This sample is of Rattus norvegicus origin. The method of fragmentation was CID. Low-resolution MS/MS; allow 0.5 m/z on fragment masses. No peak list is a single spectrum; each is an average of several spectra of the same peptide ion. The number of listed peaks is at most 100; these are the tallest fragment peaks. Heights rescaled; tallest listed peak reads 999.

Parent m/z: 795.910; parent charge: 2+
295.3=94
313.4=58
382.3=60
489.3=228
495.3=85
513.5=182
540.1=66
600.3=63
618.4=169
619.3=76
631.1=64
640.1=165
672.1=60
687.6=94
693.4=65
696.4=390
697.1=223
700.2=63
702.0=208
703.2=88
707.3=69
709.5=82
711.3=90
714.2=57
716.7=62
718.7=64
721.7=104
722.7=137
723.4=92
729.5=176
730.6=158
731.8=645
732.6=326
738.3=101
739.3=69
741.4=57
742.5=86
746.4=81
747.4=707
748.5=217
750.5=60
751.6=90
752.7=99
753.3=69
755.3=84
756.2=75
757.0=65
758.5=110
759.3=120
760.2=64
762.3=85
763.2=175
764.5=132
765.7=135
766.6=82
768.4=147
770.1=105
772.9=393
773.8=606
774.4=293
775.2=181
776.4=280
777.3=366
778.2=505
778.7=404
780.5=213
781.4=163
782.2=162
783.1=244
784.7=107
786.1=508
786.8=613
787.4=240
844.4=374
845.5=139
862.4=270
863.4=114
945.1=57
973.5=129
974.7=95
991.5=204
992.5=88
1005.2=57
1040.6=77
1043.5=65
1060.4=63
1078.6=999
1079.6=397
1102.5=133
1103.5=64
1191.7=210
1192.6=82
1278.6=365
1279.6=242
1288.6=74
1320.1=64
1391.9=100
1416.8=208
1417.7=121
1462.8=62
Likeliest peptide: KAISISEDEEWKR (prob. 99%)
PTMs: none
Molecular formula: C69H111N19O24
Matched intensity: 45%
Backbone bonds with an ion: 12 of 12
Protein: Cytochrome P450 3A9 (Cyp3a9, P51538)
Fragment ions:
  1078.6 y8
  747.4 y5
  731.8 y12++
  786.8 prec-H2O++
  1079.6 y8 isotope
  696.4 y11++
  844.4 b8
  1278.6 y10
  862.4 y6
  1279.6 y10 isotope
  489.3 y3
  748.5 y5 isotope
  1191.7 y9
  1416.8 b12
  991.5 y7
  729.5 b7
  618.4 y4
  640.1 y10++
  845.5 b8 isotope
  1102.5 b10
  973.5 b9
  1417.7 b12 isotope
  863.4 y6 isotope
  295.3 b3-H2O
  992.5 y7 isotope
  495.3 b5-H2O
  1192.6 y9 isotope
  619.3 y4 isotope
  1288.6 b11
  1103.5 b10 isotope
  1060.4 y8-H2O
  1462.8 y12
  382.3 b4-H2O
  313.4 b3